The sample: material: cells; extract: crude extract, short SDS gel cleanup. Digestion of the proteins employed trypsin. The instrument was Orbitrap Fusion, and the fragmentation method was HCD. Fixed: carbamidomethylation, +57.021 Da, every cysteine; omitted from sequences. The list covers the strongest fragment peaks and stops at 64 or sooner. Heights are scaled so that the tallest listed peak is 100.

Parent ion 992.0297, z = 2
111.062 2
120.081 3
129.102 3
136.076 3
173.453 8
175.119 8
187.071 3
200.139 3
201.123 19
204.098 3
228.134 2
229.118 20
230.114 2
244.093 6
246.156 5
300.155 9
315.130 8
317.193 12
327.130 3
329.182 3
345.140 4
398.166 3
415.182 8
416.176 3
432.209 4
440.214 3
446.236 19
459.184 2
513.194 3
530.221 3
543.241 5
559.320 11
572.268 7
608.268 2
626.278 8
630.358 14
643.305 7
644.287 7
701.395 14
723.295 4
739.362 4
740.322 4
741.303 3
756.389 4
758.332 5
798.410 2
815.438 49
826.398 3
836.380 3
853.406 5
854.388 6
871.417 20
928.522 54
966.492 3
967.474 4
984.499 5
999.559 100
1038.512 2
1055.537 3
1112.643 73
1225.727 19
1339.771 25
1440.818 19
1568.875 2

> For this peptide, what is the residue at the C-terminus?
R = arginine.

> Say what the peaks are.
175.119	y1 +R
246.156	y2 +A
317.193	y3 +A
446.236	y4 +E
559.320	y5 +I
630.358	y6 +A
701.395	y7 +A
815.438	y8 +N
928.522	y9 +L
999.559	y10 +A
1112.643	y11 +L
1225.727	y12 +L
1339.771	y13 +N
1440.818	y14 +T
1568.875	y15 +Q
229.118	b2 +DI
300.155	b3 +A
415.182	b4 +D
543.241	b5 +Q
644.287	b6 +T
758.332	b7 +N
871.417	b8 +L
984.499	b9 +L
1055.537	b10 +A
798.410	y8-NH3
626.278	b6-H2O
740.322	b7-H2O
741.303	b7-NH3
853.406	b8-H2O
854.388	b8-NH3
966.492	b9-H2O
967.474	b9-NH3
1038.512	b10-NH3
201.123	a2
187.071	internal AD
200.139	internal NL-CO
228.134	internal NL
230.114	internal QT
244.093	internal DQ
315.130	internal ADQ
327.130	internal DQT-H2O
329.182	internal TNL
345.140	internal DQT
416.176	internal ADQT
459.184	internal DQTN

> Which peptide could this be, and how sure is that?
DIADQTNLLALNAAIEAAR (secure)